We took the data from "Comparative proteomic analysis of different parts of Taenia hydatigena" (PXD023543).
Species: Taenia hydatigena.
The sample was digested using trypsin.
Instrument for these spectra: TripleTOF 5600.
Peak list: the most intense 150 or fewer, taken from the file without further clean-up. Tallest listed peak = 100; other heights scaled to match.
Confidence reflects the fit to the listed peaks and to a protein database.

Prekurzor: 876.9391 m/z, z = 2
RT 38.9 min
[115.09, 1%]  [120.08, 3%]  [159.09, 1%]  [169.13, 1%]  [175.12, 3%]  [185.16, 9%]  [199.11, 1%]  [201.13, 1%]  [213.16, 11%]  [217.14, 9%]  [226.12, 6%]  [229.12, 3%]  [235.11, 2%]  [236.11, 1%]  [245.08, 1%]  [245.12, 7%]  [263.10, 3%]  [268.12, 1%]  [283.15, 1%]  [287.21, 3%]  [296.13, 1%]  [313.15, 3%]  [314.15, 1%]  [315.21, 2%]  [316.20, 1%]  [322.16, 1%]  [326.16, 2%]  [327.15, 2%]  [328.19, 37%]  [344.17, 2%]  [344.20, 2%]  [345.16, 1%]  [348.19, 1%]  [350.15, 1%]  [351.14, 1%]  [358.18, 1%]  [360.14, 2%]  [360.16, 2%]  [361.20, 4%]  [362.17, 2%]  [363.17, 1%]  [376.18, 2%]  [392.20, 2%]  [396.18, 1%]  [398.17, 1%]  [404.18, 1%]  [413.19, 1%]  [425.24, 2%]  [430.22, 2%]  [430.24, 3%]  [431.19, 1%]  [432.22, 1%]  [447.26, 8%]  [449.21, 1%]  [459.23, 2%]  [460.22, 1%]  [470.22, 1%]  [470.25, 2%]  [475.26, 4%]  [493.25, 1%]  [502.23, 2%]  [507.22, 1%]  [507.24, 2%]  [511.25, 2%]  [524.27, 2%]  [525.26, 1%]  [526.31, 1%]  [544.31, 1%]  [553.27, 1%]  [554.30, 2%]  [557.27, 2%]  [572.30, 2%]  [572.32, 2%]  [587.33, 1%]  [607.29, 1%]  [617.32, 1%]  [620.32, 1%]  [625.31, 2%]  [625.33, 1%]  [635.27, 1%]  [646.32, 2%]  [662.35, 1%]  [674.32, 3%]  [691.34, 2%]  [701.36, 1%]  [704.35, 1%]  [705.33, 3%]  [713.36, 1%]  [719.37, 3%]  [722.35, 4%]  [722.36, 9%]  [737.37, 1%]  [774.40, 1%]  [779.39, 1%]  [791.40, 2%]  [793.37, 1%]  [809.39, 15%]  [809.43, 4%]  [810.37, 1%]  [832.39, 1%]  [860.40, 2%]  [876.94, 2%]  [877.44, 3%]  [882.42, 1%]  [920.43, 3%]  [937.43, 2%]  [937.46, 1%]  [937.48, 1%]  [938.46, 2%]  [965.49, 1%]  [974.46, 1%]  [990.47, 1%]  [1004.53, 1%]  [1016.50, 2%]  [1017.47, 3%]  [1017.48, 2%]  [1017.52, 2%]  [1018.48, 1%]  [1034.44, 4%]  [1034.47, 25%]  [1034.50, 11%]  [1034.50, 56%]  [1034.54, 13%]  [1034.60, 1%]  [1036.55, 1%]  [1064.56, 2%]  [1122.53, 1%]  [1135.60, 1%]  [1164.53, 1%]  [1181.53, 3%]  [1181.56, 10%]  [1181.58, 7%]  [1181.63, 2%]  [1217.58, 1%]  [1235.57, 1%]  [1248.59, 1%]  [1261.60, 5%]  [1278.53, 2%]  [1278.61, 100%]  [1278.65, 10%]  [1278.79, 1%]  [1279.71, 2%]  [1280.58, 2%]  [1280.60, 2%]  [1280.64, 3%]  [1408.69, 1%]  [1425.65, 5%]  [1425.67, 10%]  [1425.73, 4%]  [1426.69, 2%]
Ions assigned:
m/z 120.08: imm(F)
m/z 175.12: y1+
m/z 185.16: a2+
m/z 199.11: internal PT
m/z 213.16: b2+
m/z 226.12: internal PQ
m/z 229.12: internal ID
m/z 263.10: internal DF
m/z 328.19: b3+
m/z 344.17: y2-NH3+
m/z 350.15: internal YW
m/z 361.20: y2+
m/z 362.17: internal PTY
m/z 392.20: internal FPF
m/z 447.26: a4+
m/z 460.22: y7-H2O++
m/z 475.26: b4+
m/z 507.24: y3-NH3+
m/z 524.27: y3+
m/z 554.30: b5-H2O+
m/z 557.27: internal PFPQS
m/z 607.29: y4-H2O+
m/z 625.31: y4+
m/z 701.36: b6-H2O+
m/z 704.35: y5-H2O+
m/z 705.33: y5-NH3+
m/z 713.36: y11++
m/z 719.37: b6+
m/z 722.36: y5+
m/z 791.40: y6-H2O+
m/z 809.39: y6+
m/z 920.43: y7-NH3+
m/z 937.46: y7+
m/z 1016.50: y8-H2O+
m/z 1017.48: y8-NH3+
m/z 1018.48: y8-NH3+ isotope
m/z 1034.50: y8+
m/z 1164.53: y9-NH3+
m/z 1181.58: y9+
m/z 1261.60: y10-NH3+
m/z 1278.61: y10+
m/z 1408.69: y11-NH3+
m/z 1425.67: y11+
Peptide call: VIDFPFPQSPTYWR, confident
Modified residues: none | Theoretical neutral mass: 1751.8671 Da | Error: -2.0 ppm | Share of listed intensity explained: 57% | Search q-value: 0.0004 | Measured neutral mass: 1751.864 Da | Residues whose order the peaks leave open: V1-I2